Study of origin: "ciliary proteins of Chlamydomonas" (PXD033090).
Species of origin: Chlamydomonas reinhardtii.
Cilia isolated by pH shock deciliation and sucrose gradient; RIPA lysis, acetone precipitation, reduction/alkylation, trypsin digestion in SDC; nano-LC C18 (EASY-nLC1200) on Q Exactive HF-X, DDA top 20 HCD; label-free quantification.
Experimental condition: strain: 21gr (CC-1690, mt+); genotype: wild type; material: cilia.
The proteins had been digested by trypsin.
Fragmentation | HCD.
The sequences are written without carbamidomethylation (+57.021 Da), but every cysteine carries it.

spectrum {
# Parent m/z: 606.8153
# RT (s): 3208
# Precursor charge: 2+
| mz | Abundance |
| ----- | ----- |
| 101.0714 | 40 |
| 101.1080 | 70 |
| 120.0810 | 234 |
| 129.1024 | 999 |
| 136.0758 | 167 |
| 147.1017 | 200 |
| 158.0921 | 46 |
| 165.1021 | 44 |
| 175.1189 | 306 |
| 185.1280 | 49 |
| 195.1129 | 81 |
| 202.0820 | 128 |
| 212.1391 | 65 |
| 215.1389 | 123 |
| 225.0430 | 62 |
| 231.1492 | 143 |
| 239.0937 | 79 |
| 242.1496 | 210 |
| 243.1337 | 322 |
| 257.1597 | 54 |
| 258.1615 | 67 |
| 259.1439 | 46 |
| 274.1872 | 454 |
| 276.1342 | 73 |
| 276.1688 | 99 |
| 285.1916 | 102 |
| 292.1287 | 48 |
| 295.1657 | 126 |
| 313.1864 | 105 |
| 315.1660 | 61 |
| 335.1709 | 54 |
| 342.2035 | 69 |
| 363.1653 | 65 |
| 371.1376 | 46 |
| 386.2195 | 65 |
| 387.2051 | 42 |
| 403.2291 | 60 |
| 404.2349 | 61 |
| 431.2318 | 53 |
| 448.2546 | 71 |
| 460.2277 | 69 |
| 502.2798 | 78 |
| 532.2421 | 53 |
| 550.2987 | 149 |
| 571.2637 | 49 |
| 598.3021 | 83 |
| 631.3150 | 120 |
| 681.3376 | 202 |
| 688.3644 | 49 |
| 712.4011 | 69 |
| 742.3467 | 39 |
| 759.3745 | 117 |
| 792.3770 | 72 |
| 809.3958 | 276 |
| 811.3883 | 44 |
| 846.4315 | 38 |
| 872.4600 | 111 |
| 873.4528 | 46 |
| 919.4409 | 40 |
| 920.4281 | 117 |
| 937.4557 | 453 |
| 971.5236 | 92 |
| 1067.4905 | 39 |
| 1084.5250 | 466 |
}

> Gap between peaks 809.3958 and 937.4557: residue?
Peak-to-peak difference 128.0599; matches glutamine (Q), residue mass 128.0586.

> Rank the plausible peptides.
KFQQMFEVR (99%)

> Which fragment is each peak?
y1: 175.1189
y2: 274.1872
y3: 403.2291
y4: 550.2987
y5: 681.3376
y6: 809.3958
y7: 937.4557
y8: 1084.5250
b2: 276.1688
y1-17: 158.0921
y2-17: 257.1597
y7-18: 919.4409
y7-17: 920.4281
y7-18^2+: 460.2277
y8-17: 1067.4905
b2-18: 258.1615
b2-17: 259.1439
b3-18: 386.2195
b3-17: 387.2051
a1: 101.1080
prec-17^2+: 598.3021
FQ internal: 276.1342
immonium Q: 101.0714
immonium F: 120.0810

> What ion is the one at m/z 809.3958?
Ion y6 is the peak at m/z 809.3958: the last 6 residues (QMFEVR), charge 1+.

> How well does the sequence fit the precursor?
The calculated m/z is 606.8133, so the error is +3.2 ppm.

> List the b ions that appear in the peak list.
b2.